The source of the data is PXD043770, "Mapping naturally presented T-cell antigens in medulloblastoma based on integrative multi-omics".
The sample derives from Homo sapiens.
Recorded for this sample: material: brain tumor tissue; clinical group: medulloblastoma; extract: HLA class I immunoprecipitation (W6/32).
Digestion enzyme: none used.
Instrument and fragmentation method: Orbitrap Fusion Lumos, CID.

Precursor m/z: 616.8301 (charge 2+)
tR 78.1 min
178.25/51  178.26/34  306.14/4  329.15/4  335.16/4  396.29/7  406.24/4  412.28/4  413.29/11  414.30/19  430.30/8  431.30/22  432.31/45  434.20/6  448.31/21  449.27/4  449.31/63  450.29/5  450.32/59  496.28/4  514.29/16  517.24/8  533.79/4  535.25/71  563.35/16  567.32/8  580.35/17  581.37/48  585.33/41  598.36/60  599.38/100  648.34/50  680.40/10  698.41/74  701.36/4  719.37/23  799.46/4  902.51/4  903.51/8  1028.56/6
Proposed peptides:
1. LSEALALTQTW (prob. 99%)
Mass error: +0.6 ppm
Matched intensity: 34%
Backbone bonds with an ion: 6 of 10
Protein: HLA class I histocompatibility antigen, alpha chain E (HLA-E, P13747)
Location: 10-20
Order not fixed by the main ion series: L1-L5
Matched peaks:
  698.41 b7
  535.25 y4
  648.34 y5
  585.33 b6
  719.37 y6
  514.29 b5
  680.40 b7-H2O
  517.24 y4-H2O
  567.32 b6-H2O
  434.20 y3
  1028.56 b10
  496.28 b5-H2O
  799.46 b8
  306.14 y2
  701.36 y6-H2O